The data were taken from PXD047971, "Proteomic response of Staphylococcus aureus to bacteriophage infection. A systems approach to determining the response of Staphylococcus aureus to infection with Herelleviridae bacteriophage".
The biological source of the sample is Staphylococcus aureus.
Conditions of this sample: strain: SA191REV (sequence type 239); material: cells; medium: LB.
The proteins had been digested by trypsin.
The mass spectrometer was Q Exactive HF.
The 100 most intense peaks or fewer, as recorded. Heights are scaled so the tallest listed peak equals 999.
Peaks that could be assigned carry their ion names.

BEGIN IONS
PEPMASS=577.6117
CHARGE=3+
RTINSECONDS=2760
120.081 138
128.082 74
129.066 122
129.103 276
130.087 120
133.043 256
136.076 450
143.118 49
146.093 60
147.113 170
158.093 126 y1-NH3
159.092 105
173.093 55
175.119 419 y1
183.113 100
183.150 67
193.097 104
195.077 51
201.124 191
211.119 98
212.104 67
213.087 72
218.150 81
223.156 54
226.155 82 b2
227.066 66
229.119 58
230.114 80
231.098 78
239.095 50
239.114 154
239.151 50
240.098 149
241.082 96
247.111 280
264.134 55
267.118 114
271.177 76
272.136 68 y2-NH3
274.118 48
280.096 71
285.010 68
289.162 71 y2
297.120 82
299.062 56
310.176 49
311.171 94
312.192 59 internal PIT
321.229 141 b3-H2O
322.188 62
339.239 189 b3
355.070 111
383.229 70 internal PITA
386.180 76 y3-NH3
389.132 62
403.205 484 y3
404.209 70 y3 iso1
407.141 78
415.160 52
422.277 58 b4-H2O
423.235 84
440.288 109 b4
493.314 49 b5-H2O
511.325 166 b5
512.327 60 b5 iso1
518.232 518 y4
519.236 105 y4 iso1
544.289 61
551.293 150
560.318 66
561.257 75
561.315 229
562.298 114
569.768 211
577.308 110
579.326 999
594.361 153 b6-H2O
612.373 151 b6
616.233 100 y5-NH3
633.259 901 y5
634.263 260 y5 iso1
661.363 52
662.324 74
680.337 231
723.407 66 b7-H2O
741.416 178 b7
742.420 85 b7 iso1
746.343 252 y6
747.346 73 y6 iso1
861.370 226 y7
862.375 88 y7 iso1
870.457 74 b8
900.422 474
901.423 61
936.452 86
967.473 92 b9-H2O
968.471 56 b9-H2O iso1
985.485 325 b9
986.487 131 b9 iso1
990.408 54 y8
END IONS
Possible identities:
1. KPITATEEDLDDNNR [0.99]
Mods: none | Chemical formula: C70H115N21O30 | Monoisotopic mass: 1729.8119 Da | Precursor mass error: +0.8 ppm | Matched intensity: 44% | Backbone bonds with an ion: 13 of 14 | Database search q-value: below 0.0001 | Source protein: Ribosomal RNA small subunit methyltransferase H (rsmH, P60485) | Species: Staphylococcus aureus | Measured neutral mass: 1729.813 Da